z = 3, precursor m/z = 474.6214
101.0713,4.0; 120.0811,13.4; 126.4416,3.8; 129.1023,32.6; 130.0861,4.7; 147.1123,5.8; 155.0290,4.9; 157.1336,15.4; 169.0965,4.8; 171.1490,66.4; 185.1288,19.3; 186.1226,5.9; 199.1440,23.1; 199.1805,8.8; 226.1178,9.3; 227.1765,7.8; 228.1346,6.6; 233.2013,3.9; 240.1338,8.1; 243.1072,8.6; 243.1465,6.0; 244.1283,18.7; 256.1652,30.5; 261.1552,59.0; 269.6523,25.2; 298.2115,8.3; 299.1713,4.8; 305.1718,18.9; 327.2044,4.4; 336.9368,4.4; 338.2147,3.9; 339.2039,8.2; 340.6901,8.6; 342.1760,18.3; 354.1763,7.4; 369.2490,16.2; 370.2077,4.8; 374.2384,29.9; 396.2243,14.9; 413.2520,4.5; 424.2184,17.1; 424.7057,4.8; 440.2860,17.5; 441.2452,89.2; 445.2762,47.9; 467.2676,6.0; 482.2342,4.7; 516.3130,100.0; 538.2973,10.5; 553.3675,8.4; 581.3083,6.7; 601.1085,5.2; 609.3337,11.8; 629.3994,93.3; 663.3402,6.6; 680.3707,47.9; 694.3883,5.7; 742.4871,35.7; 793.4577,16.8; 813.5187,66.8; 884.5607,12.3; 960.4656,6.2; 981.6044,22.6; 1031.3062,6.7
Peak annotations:
129.1023 → y(1)-H2O
130.0861 → y(1)-NH3
147.1123 → y(1)
157.1336 → int AI-CO
169.0965 → int PA
171.1490 → a(2)
185.1288 → int AI
199.1440 → b(2)
199.1805 → int IL-CO
227.1765 → int IL
228.1346 → int LN
240.1338 → int PAA
243.1072 → int GAN
243.1465 → y(2)-H2O
244.1283 → y(2)-NH3
256.1652 → b(3)
261.1552 → y(2)
298.2115 → int AIL
299.1713 → int ALN
327.2044 → b(4)
342.1760 → int VGAN
354.1763 → int ANPA
369.2490 → int AAIL
370.2077 → int AALN
374.2384 → y(3)
413.2520 → a(5)
424.2184 → b(5)-NH3
441.2452 → b(5)
445.2762 → y(4)
516.3130 → y(5)
538.2973 → b(6)
609.3337 → b(7)
629.3994 → y(6)
663.3402 → b(8)-NH3
680.3707 → b(8)
742.4871 → y(7)
793.4577 → b(9)
813.5187 → y(8)
884.5607 → y(9)
981.6044 → y(10)
Likeliest peptide: VVGANPAAILAALNK - confident, 99%
PTMs: none
Monoisotopic mass: 1420.8402 Da
Precursor mass error: +1.5 ppm
Share of listed intensity explained: 83%
Bond coverage: 13 of 14
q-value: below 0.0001
Protein: Thioredoxin domain-containing protein (SMACR_04684, A0A8S8ZNI7)
Residues: 128-142
Taxon: Sordaria macrospora
Order taken from the database: none

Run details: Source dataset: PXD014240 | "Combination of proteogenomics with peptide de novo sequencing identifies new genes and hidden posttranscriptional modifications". Organism of origin: Sordaria macrospora. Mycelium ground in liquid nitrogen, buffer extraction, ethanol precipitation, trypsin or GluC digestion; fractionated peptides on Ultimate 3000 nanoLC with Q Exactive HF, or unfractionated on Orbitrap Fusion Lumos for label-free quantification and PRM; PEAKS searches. Sample details: strain: R19027 (wild type); genotype: wild type; genome: PRJNA391581; material: mycelium; time: 7 days; medium: BMM liquid medium; method: trypsin digestion, pH 8. The peptides result from digestion with trypsin.